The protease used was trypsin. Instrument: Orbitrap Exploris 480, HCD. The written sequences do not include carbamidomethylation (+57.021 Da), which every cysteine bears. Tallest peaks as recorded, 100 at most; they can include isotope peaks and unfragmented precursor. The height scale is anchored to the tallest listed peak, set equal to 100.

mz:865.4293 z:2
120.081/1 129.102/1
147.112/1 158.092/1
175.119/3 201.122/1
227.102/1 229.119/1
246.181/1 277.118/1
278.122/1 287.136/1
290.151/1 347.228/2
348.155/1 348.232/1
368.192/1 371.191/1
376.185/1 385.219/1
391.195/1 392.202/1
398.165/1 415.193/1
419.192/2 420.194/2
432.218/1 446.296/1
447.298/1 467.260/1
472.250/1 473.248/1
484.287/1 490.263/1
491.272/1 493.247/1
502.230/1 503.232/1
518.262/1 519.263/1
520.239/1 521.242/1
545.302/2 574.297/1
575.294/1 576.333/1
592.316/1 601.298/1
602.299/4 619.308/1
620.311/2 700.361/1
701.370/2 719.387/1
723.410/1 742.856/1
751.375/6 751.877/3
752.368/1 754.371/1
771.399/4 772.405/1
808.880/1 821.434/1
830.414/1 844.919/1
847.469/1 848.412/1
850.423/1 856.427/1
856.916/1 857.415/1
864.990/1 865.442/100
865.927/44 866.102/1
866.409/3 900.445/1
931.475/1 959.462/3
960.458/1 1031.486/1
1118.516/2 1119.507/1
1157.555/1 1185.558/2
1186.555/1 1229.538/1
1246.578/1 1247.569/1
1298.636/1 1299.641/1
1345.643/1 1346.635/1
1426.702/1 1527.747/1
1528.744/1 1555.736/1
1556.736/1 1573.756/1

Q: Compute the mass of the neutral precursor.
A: The neutral mass is 1728.844 Da, from (m/z − 1.00728) × 2.

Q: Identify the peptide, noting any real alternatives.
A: LDRVQSMEPEIQER
Probability correct: 99%
Also possible: none close

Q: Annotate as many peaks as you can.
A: y12 2+ = 751.375; y6 = 771.399; b8 = 959.462; y12 2+ iso1 = 751.877; y1 = 175.119; b10 = 1185.558; y4 = 545.302; y9 = 1118.516; y11 = 1345.643; b13 = 1555.736; parent-NH3 2+ = 856.916; y10 = 1246.578; parent-H2O 2+ = 856.427; b3 = 385.219; b3-NH3 = 368.192; b8 iso1 = 960.458; b10 iso1 = 1186.555; b11 = 1298.636; y7 = 900.445; a13 = 1527.747; y6 iso1 = 772.405; y8 = 1031.486; y12-NH3 2+ = 742.856; b13 iso1 = 1556.736; b7 = 830.414; y11 iso1 = 1346.635; b12 = 1426.702; y1-NH3 = 158.092; y10-NH3 = 1229.538; y3 = 432.218; y6-NH3 = 754.371; b11 iso1 = 1299.641; y3-NH3 = 415.193; a10 = 1157.555; a2 = 201.122; internal EP = 227.102; b4-NH3 = 467.260; a13 iso1 = 1528.744; parent-NH3 2+ iso1 = 857.415; y13 2+ = 808.880; b2 = 229.119; b4 = 484.287; y2-NH3 = 287.136; internal EIQ = 371.191

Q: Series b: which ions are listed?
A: b2, b3, b4, b7, b8, b10, b11, b12 and b13.

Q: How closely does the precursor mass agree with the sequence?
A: Compared with the calculated m/z (865.4305), the error amounts to -1.4 ppm.